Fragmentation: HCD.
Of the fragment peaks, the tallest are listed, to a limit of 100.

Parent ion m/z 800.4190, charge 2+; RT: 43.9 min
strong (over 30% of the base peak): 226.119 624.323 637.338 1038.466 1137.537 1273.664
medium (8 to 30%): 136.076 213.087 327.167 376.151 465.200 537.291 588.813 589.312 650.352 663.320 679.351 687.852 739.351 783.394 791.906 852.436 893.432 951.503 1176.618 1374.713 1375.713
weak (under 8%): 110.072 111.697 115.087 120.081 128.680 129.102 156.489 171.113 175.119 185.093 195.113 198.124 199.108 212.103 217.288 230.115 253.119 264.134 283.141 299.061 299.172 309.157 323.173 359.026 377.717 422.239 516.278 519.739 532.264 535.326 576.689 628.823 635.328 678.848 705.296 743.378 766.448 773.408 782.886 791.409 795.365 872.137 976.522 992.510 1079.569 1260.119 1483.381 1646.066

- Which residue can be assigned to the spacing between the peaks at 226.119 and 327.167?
  The observed gap, 101.048, agrees with the residue mass of threonine (T), 101.048.

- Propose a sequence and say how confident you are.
  - PQTPPQVLDSPHQR 99%

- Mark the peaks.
  110.072 (imm. H), 171.113 (TP-CO internal), 175.119 (y1), 185.093 (SP internal), 195.113 (PP internal), 198.124 (a2), 199.108 (TP internal), 212.103 (QT-H2O internal), 226.119 (b2), 230.115 (QT internal), 299.172 (a3), 309.157 (b3-H2O), 323.173 (PPQ internal), 327.167 (b3), 422.239 (PPQV internal), 535.326 (PPQVL internal), 537.291 (y4), 588.813 (y10(2+)), 589.312 (y10(2+) isotope), 624.323 (y5), 628.823 (y11-NH3(2+)), 637.338 (y11(2+)), 650.352 (PPQVLD internal), 679.351 (y12-NH3(2+)), 739.351 (y6), 743.378 (y13-NH3(2+)), 791.409 (p-H2O(2+)), 791.906 (p-NH3(2+)), 852.436 (y7), 951.503 (y8), 976.522 (b9), 1079.569 (y9), 1176.618 (y10), 1273.664 (y11), 1374.713 (y12), 1375.713 (y12 isotope)

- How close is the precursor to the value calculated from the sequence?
  The expected m/z is 800.4155, making the error +4.3 ppm.